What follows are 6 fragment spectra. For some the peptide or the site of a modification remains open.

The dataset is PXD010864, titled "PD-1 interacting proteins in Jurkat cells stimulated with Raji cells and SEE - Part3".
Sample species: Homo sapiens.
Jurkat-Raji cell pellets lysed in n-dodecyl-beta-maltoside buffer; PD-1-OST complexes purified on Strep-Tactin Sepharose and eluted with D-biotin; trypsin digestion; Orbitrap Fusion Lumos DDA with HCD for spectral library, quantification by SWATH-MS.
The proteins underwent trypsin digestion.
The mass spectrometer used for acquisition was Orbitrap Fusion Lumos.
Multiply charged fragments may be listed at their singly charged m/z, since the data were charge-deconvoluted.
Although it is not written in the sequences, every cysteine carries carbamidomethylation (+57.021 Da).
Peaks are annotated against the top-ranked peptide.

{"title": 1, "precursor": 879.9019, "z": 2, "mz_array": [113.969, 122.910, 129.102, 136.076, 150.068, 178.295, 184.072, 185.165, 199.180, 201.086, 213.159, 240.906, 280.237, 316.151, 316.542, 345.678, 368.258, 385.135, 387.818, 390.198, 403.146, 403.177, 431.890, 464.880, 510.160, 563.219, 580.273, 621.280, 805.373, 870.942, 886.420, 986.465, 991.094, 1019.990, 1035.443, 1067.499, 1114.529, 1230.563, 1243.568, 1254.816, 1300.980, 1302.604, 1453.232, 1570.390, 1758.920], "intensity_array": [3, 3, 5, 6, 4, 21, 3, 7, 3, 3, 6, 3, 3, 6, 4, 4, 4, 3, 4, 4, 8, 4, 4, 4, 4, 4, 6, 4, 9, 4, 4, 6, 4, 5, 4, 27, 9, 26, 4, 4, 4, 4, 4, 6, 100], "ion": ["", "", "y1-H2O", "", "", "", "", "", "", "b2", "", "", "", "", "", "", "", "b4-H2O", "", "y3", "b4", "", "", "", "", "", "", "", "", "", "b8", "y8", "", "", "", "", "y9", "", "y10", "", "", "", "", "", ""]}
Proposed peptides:
* (ac)-ASSDLEQLCSHVNEK (fairly confident)
Molecular formula: C71H115N21O29S; Protein match: SKA complex subunit 1 (SKA1, Q96BD8); Residues the ladder does not order: A1-S2, S3-D4, C9-V12, N13-K15

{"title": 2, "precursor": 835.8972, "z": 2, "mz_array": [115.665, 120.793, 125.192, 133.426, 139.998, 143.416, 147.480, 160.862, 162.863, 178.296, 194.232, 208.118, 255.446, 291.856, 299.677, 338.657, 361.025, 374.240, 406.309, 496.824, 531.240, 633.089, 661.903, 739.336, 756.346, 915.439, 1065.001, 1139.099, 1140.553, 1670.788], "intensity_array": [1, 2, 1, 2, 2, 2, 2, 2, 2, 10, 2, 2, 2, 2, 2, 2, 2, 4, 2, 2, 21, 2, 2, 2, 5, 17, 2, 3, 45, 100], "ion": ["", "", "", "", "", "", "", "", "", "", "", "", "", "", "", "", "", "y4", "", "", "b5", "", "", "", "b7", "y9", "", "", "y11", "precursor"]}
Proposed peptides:
* KEASDPQPEEADGGLK (tentative)

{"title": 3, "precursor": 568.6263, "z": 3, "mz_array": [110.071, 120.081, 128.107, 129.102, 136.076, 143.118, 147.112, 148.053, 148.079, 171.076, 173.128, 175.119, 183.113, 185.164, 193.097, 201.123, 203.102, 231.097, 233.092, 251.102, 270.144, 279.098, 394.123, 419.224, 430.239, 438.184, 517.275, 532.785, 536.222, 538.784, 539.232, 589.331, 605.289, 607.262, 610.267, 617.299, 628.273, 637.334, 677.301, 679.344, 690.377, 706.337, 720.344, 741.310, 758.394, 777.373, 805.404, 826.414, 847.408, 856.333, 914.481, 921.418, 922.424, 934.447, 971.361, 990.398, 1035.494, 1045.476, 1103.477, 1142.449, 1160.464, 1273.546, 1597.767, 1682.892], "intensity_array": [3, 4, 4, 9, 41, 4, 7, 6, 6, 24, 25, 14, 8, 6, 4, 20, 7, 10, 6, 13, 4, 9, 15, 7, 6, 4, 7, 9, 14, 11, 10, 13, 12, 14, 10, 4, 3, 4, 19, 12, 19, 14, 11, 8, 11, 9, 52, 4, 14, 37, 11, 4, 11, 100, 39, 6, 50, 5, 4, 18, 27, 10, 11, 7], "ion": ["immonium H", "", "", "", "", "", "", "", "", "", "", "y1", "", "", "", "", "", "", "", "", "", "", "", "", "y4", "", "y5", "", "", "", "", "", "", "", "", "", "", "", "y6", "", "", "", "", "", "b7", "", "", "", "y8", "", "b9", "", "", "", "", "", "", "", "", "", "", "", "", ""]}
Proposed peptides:
* HHPTTLAVGICSPASR (fairly confident)
Molecular formula: C72H118N24O22S; Protein match: CD70 antigen (CD70, P32970); Residues the ladder does not order: H1-A7, P13-S15

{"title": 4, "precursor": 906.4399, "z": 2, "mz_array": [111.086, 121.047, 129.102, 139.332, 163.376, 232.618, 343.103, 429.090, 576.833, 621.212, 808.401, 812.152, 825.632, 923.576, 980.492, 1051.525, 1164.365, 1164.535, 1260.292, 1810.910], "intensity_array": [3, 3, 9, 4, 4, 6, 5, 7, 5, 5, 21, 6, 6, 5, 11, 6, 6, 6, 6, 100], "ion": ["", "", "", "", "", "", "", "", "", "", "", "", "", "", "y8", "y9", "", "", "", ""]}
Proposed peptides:
* KAM(ox)LDWAEGSLYQQR (tentative)

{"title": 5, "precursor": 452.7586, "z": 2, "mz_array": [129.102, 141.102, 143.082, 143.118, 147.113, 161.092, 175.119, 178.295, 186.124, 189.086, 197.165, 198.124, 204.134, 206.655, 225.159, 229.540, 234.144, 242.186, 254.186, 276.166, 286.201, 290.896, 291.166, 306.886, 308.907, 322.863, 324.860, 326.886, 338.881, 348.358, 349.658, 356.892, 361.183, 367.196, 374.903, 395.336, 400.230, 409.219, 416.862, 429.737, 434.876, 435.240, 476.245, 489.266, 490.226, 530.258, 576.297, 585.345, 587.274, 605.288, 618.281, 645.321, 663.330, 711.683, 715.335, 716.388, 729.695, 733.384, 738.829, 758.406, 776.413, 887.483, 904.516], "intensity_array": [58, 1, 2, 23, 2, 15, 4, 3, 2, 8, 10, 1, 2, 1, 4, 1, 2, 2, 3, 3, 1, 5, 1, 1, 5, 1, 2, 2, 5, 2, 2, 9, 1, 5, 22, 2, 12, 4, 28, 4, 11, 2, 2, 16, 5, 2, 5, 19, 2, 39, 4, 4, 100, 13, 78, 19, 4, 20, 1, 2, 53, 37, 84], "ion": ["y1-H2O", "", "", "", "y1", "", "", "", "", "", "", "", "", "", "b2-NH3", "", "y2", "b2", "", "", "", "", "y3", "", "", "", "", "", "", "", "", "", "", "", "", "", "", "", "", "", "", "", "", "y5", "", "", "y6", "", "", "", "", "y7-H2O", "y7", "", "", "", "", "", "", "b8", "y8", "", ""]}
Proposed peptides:
* KISSPTGSK (confident)
Molecular formula: C38H69N11O14; Protein match: Prohibitin-2 (PHB2, Q99623); Residues the ladder does not order: P5-T6

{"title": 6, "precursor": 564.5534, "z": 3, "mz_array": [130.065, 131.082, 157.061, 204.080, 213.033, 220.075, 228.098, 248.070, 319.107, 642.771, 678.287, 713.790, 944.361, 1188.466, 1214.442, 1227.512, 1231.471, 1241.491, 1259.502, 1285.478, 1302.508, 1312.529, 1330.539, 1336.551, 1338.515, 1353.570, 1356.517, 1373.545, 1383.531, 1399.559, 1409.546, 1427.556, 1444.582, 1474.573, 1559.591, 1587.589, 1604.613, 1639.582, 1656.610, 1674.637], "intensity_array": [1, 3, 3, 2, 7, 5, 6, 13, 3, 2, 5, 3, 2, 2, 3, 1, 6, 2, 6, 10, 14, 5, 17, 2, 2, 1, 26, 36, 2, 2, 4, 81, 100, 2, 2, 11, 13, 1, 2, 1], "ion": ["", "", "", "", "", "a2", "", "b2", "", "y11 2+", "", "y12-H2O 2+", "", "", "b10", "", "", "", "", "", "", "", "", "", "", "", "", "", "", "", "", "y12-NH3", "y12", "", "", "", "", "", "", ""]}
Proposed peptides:
* CSCEQGYEVTSDEK (doubtful)